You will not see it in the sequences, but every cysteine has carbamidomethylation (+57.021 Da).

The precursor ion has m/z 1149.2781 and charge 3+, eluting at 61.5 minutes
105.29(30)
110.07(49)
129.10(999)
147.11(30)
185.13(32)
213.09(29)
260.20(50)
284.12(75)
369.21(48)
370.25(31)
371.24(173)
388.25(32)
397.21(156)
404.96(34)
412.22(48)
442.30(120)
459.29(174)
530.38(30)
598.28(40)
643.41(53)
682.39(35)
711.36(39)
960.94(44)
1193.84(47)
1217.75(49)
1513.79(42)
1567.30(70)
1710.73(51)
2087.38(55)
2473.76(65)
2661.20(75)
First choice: EGKPDAIIALTHIDSDQKGEEITGNAVALAQIK
Confidence: 90%
Lower-ranked matches: none found
Elemental formula: C149H249N41O52; Calculated mass: 3444.8100 Da; Precursor mass error: +0.7 ppm; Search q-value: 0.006; Neutral mass: 3444.812 Da
Fragment assignments:
105.29(30) <unknown>
110.07(49) <imm. H>
129.10(999) <y1-H2O>
147.11(30) <y1>
185.13(32) <unknown>
213.09(29) <unknown>
260.20(50) <y2>
284.12(75) <unknown>
369.21(48) <unknown>
370.25(31) <y3-H2O>
371.24(173) <unknown>
388.25(32) <unknown>
397.21(156) <unknown>
404.96(34) <unknown>
412.22(48) <b4>
442.30(120) <unknown>
459.29(174) <y4>
530.38(30) <unknown>
598.28(40) <b6>
643.41(53) <y6>
682.39(35) <unknown>
711.36(39) <b7>
960.94(44) <unknown>
1193.84(47) <unknown>
1217.75(49) <unknown>
1513.79(42) <unknown>
1567.30(70) <unknown>
1710.73(51) <unknown>
2087.38(55) <unknown>
2473.76(65) <unknown>
2661.20(75) <unknown>

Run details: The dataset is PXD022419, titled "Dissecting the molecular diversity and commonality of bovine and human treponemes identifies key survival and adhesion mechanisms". Conditions of this sample: material: cell pellet. The peptides result from digestion with trypsin. The measurements were made on Q Exactive.